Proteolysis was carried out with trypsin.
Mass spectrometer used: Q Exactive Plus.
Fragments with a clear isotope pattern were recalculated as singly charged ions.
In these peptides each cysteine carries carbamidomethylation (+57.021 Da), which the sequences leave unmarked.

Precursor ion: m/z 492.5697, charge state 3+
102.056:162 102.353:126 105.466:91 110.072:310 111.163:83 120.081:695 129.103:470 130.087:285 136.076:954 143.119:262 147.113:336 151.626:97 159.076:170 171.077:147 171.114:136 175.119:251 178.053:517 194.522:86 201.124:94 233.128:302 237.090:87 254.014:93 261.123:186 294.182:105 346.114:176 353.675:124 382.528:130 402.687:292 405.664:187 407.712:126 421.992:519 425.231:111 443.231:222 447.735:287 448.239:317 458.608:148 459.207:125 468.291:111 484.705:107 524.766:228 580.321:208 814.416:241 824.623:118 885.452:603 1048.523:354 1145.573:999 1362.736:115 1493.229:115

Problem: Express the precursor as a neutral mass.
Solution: Mass (neutral) 1474.687 Da, computed as (m/z − 1.00728) × 3.

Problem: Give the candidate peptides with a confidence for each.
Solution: ESNPYASFYNKR, probability 99%

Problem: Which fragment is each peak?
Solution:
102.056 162 a1
102.353 126 ?
105.466 91 ?
110.072 310 ?
111.163 83 ?
120.081 695 immonium F
129.103 470 ?
130.087 285 ?
136.076 954 immonium Y
143.119 262 ?
147.113 336 ?
151.626 97 ?
159.076 170 internal-AS
171.077 147 ?
171.114 136 ?
175.119 251 y1
178.053 517 ?
194.522 86 ?
201.124 94 ?
233.128 302 internal-PY-CO
237.090 87 ?
254.014 93 ?
261.123 186 internal-PY
294.182 105 ?
346.114 176 ?
353.675 124 ?
382.528 130 y9^3
402.687 292 ?
405.664 187 ?
407.712 126 y6^2
421.992 519 ?
425.231 111 ?
443.231 222 y7^2
447.735 287 ?
448.239 317 ?
458.608 148 ?
459.207 125 ?
468.291 111 ?
484.705 107 ?
524.766 228 y8^2
580.321 208 y4
814.416 241 y6
824.623 118 ?
885.452 603 y7
1048.523 354 y8
1145.573 999 y9
1362.736 115 ?
1493.229 115 ?